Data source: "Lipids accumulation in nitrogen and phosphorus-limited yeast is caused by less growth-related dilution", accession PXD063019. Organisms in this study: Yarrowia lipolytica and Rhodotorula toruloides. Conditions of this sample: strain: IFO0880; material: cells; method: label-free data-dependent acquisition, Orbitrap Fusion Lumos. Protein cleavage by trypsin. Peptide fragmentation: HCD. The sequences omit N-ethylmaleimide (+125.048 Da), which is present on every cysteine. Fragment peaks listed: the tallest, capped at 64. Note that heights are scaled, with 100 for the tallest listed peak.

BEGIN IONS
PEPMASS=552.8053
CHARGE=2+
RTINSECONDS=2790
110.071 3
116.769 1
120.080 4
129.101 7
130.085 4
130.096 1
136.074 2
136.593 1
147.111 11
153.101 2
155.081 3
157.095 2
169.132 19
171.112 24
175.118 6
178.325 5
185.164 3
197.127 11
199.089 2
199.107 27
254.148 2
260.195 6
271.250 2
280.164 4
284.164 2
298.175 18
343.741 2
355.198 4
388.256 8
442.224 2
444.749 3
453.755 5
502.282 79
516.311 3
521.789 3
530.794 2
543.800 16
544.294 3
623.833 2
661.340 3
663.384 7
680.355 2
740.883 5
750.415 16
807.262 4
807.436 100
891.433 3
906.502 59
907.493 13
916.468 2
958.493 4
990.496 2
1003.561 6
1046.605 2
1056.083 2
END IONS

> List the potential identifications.
* TPVGSFQGALK (99%)

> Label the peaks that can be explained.
y_1 at 147.111 | y_2 at 260.195 | y_4 at 388.256 | y_5 at 516.311 | y_6 at 663.384 | y_7 at 750.415 | y_8 at 807.436 | y_9 at 906.502 | y_9^2+ at 453.755 | y_10 at 1003.561 | y_10^2+ at 502.282 | b_2 at 199.107 | b_3 at 298.175 | b_4 at 355.198 | b_5 at 442.224 | b_10 at 958.493 | y_1-H2O at 129.101 | y_1-NH3 at 130.085 | y_9-H2O^2+ at 444.749 | b_3-H2O at 280.164 | a_2 at 171.112 | parent-H2O^2+ at 543.800 | parent-NH3^2+ at 544.294 | internal VG at 157.095 | internal PV-CO at 169.132 | internal PV at 197.127 | internal PVG at 254.148 | immonium F at 120.080

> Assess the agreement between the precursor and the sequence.
Computed m/z 552.8060, giving -1.3 ppm error.

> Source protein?
acetyl-CoA C-acetyltransferase (AAT19DRAFT_8678, A0A2T0AI07, Rhodotorula toruloides), residues 79 to 89 (not unique: other genes encoding it, 2).

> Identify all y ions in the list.
y1, y2, y4, y5, y6, y7, y8, y9 and y10.